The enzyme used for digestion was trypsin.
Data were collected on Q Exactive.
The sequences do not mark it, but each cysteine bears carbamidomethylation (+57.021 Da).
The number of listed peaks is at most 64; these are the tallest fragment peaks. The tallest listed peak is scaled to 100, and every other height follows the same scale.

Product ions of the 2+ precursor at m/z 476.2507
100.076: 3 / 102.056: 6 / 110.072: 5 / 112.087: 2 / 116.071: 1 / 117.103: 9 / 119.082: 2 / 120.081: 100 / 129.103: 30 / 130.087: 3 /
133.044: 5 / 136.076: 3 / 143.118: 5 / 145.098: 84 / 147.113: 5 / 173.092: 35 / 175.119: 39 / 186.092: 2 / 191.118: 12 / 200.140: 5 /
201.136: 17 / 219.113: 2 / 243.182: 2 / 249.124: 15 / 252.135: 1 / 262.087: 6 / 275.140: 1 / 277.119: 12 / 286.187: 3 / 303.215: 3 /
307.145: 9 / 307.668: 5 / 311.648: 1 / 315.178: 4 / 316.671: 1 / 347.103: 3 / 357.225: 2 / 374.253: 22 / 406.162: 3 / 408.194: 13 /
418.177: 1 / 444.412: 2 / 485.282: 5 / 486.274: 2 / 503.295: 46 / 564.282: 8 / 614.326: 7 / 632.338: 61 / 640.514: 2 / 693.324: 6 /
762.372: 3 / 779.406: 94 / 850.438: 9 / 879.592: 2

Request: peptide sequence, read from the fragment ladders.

A neutral mass of 950.487 Da follows from the precursor at m/z 476.2507 with charge 2+.

Reading the y ions from the C-terminus, with water plus a proton (19.018) as the start:
y1 175.119: +156.101 = R
y2 303.215: +128.096 = K
y3 374.253: +71.038 = A
y4 503.295: +129.042 = E
y5 632.338: +129.043 = E
y6 779.406: +147.068 = F
y7 850.438: +71.032 = A
Between the last y ion and the whole peptide (MH+): 101.06 = T

This spectrum was matched to TAFEEAKR, which has a computed mass of 950.482 Da.

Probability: 0.99
Identified fragments: {"102.056": "E immonium", "112.087": "R-NH3 immonium", "120.081": "F immonium", "145.098": "a2+", "173.092": "b2+", "175.119": "y1+", "191.118": "int(AF-CO)", "200.140": "int(AK)", "219.113": "int(AF)", "249.124": "int(FE-CO)", "277.119": "int(FE)", "286.187": "y2-NH3+", "303.215": "y2+", "307.668": "y5-H2O++", "316.671": "y5++", "357.225": "y3-NH3+", "374.253": "y3+", "406.162": "int(FEE)", "485.282": "y4-H2O+", "503.295": "y4+", "614.326": "y5-H2O+", "632.338": "y5+", "779.406": "y6+", "850.438": "y7+"}